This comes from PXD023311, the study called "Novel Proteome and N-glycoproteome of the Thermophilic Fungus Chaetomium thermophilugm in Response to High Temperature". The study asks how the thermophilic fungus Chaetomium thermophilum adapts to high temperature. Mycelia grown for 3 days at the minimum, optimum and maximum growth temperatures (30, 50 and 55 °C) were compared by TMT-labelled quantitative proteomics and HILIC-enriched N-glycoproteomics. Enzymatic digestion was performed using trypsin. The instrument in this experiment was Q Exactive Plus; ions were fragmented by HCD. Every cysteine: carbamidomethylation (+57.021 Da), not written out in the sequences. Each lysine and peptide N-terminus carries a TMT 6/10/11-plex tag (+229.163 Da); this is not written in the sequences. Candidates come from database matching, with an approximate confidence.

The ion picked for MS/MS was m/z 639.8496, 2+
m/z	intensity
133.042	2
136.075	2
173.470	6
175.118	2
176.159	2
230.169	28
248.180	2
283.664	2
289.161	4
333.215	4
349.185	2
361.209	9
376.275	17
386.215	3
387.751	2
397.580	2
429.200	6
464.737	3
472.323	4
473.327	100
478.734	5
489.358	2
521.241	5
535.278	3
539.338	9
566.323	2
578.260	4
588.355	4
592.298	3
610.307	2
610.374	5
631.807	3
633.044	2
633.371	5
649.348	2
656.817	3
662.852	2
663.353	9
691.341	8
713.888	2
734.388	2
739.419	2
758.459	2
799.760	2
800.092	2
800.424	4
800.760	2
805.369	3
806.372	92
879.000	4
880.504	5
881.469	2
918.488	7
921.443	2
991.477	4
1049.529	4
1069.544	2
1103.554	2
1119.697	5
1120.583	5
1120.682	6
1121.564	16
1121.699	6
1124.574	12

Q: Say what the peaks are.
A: y1 +K at 376.275 | y2 +P at 473.327 | y3 +D at 588.355 | y5 +GI at 758.459 | y6 +C at 918.488 | b1 +M at 361.209 | b2 +C at 521.241 | b3 +G at 578.260 | b4 +I at 691.341 | b5 +D at 806.372 | a1 at 333.215 | a4 at 663.353 | immonium C(cam) at 133.042 | tag ion at 230.169

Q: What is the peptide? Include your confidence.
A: MCGIDPK 99%

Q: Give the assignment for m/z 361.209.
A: The m/z 361.209 peak is b1, meaning the first residue (M), charge 1+.

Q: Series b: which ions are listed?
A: b1, b2, b3, b4 and b5.

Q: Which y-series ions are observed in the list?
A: y1, y2, y3, y5 and y6.

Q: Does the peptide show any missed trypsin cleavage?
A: Zero.